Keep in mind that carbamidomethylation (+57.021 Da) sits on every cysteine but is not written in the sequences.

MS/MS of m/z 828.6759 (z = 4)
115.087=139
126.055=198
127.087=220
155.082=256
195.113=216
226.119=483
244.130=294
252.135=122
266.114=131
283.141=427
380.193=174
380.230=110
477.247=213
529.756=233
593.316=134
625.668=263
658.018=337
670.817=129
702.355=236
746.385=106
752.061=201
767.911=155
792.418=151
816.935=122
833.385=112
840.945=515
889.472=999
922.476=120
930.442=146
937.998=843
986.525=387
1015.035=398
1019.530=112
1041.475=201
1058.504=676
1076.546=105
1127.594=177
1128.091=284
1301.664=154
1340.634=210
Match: PQGPPPQGGNQPQGPPPPPGKPQGPPPQGGNKPQ
Match confidence: almost certain
Calculated monoisotopic mass: 3310.6596 Da
Share of listed intensity explained: 89%
Observed mass: 3310.674 Da
Ion assignments: 127.087 -> int. GP-CO, 155.082 -> int. GP, 195.113 -> int. PP, 226.119 -> b2, 244.130 -> y2, 252.135 -> int. GPP, 266.114 -> b3-NH3, 283.141 -> b3, 380.193 -> b4, 380.230 -> int. PPGK, 477.247 -> b5, 593.316 -> y18+++, 625.668 -> y19+++, 658.018 -> y20+++, 702.355 -> b7, 752.061 -> y23+++, 792.418 -> y16++, 840.945 -> y17++, 889.472 -> y18++, 922.476 -> y9, 930.442 -> b10, 937.998 -> y19++, 986.525 -> y20++, 1015.035 -> y21++, 1019.530 -> y10, 1041.475 -> b11-NH3, 1058.504 -> b11, 1076.546 -> y11, 1127.594 -> y23++, 1128.091 -> y23++ M+1, 1301.664 -> y13, 1340.634 -> b14

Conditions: Species sampled: Homo sapiens. Conditions of this sample: material: stimulated saliva; extract: LysC and trypsin digest; method: nano-LC C18 reversed phase, Q Exactive HF, top12 DDA HCD. The experiment used HCD for fragmentation.